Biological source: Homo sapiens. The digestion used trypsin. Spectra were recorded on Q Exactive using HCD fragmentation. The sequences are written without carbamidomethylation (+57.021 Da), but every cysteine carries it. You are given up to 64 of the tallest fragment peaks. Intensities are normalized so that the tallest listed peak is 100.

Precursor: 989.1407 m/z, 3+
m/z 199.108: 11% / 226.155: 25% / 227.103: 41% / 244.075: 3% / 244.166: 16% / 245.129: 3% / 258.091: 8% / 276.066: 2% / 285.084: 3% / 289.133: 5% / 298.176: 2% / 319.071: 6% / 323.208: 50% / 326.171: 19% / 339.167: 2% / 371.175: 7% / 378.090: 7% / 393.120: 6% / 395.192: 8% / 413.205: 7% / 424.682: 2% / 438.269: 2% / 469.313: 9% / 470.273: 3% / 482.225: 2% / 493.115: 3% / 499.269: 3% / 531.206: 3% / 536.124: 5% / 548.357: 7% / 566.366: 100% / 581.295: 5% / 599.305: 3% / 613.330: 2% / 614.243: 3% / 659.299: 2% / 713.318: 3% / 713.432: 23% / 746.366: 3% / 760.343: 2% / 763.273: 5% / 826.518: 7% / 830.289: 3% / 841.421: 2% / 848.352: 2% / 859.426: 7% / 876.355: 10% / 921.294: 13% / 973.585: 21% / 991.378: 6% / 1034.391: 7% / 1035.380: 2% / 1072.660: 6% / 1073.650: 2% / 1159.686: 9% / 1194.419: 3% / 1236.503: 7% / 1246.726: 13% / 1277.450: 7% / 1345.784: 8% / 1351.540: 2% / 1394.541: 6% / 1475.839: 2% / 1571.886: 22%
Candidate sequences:
1. (carb)-DCGCKPCICTVPEVSSVFIFPPKPK 85%
Mods: carbamylation on the N-terminus | Elemental formula: C130H205N33O38S4 | Matched intensity: 81% | Measured neutral mass: 2964.400 Da
Ions assigned: internal-PE-CO at 199.108, y2-H2O at 226.155, internal-PE at 227.103, y2 at 244.166, internal-FP at 245.129, internal-PC at 258.091, internal-CK at 289.133, internal-TVP at 298.176, b2 at 319.071, internal-PPK at 323.208, internal-VPE at 326.171, internal-PCI at 371.175, internal-CGC at 378.090, internal-PEVS at 413.205, y4 at 469.313, internal-FPPK at 470.273, internal-KPCI at 499.269, internal-PCIC at 531.206, b4 at 536.124, y5 at 566.366, internal-PEVSSV at 599.305, y6 at 713.432, y7 at 826.518, b7 at 921.294, y8 at 973.585, b8 at 1034.391, y9 at 1072.660, y10 at 1159.686, b9 at 1194.419, y11 at 1246.726, b10-H2O at 1277.450, y12 at 1345.784, b11 at 1394.541, y14 at 1571.886